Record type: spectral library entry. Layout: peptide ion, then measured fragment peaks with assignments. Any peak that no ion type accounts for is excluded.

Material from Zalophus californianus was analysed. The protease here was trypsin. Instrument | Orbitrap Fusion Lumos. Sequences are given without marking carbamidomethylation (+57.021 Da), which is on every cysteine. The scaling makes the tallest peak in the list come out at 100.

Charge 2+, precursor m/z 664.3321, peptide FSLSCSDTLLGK
1180.591   21 (y11)
1093.559   27 (y10)
980.475   100 (y9)
893.443   45 (y8)
733.411   32 (y7)
531.353   14 (y5)
330.182   18 (b3-H2O)
317.220   25 (y3)
235.109   36 (b2)
217.099   13 (b2-H2O)
217.082   13 (int DT)
207.113   41 (a2)
204.135   36 (y2)
201.124   28 (int SL)
199.072   28 (int DT-H2O)
173.129   44 (int SL-CO)
147.113   25 (y1)
130.086   12 (y1-NH3)
129.102   30 (y1-H2O)
120.081   91 (imm F)
Assignment confidence: near certain

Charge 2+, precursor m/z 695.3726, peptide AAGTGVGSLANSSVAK
1089.594   26 (y12)
1032.565   20 (y11)
933.503   100 (y10)
876.480   18 (y9)
789.449   13 (y8)
676.363   24 (y7)
605.326   13 (y6)
491.282   9 (y5)
439.230   11 (b6-H2O)
340.162   13 (b5-H2O)
230.115   7 (int AGT)
218.149   9 (y2)
212.103   8 (int AGT-H2O)
200.102   9 (b3)
147.112   9 (y1)
143.081   11 (b2)
129.102   17 (y1-H2O)
Assignment confidence: near certain

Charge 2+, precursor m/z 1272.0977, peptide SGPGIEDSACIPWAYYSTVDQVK
1457.710   100 (y12 iso1)
1456.708   62 (y12)
1173.576   15 (y10)
1102.539   22 (y9)
939.475   19 (y8)
814.354   8 (b9)
776.413   26 (y7)
689.383   13 (y6)
588.334   9 (y5)
523.248   9 (b6-H2O)
518.240   14 (int PWAY)
512.235   22 (int PGIED)
489.267   22 (y4)
412.219   14 (b5)
397.210   13 (int PGIE)
394.209   10 (b5-H2O)
384.224   22 (a5)
374.239   8 (y3)
357.215   8 (y3-NH3)
355.176   19 (int PWA)
299.135   19 (b4)
284.139   8 (int PW)
281.125   11 (b4-H2O)
268.166   8 (int PGI)
Assignment confidence: near certain

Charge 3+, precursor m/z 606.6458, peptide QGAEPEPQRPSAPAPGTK
1206.658   12 (y12)
845.428   18 (y17 2+)
825.447   10 (y9)
816.918   10 (y16 2+)
781.397   9 (y15 2+)
772.397   14 (y15-H2O 2+)
716.879   100 (y14 2+)
700.335   15 (b14-NH3 2+)
699.842   16 (b14-H2O 2+)
668.359   12 (y13 2+)
603.833   82 (y12 2+)
600.973   67 (precursor-NH3 3+)
600.638   55 (precursor-H2O 3+)
594.251   9 (b6-H2O)
570.325   10 (y6)
402.234   58 (y4)
368.156   21 (b4-H2O)
257.125   15 (b3)
240.098   16 (b3-NH3)
227.102   28 (int EP)
226.118   13 (int PQ)
209.092   9 (int EP-H2O)
201.086   19 (int AE)
199.107   21 (int EP-CO)
186.087   8 (b2)
168.077   11 (b2-H2O)
147.112   18 (y1)
Assignment confidence: near certain

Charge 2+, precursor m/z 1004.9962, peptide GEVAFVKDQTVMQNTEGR
1505.745   24 (y13)
1406.665   63 (y12)
1389.633   13 (y12-NH3)
1278.572   72 (y11)
1262.560   15 (y11-NH3 iso1)
1261.555   14 (y11-NH3)
1163.549   47 (y10)
1147.525   27 (y10-NH3 iso1)
1146.522   23 (y10-NH3)
1035.487   30 (y9)
934.436   26 (y8)
835.375   43 (y7)
704.335   47 (y6)
576.277   16 (y5)
504.245   35 (b5)
476.251   25 (a5)
462.231   12 (y4)
357.177   61 (b4)
329.181   16 (a4)
318.182   19 (int VAF)
286.140   100 (b3)
258.144   14 (a3)
232.140   26 (y2)
219.112   15 (int AF)
187.071   42 (b2)
175.119   16 (y1)
Assignment confidence: near certain

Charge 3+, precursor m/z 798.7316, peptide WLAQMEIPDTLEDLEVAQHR
1522.757   100 (y13)
1425.698   13 (y12)
1310.675   15 (y11)
1209.629   14 (y10)
1096.545   49 (y9)
967.500   37 (y8)
872.437   10 (b7)
852.472   33 (y7)
761.883   36 (y13 2+)
739.389   37 (y6)
671.294   16 (int PDTLED)
610.345   33 (y5)
556.264   10 (int PDTLE)
511.276   31 (y4)
460.188   15 (int AQME)
440.237   12 (y3)
389.151   11 (int QME)
371.210   12 (b3)
331.146   12 (int AQM)
314.136   19 (int PDT)
313.188   9 (int LAQ)
312.180   11 (y2)
300.172   34 (b2)
296.126   10 (int PDT-H2O)
272.177   72 (a2)
261.092   21 (int ME)
215.140   16 (int TL)
213.088   14 (int PD)
200.104   22 (int AQ)
197.129   9 (int TL-H2O)
175.120   20 (y1)
159.092   28 (imm W)
Assignment confidence: near certain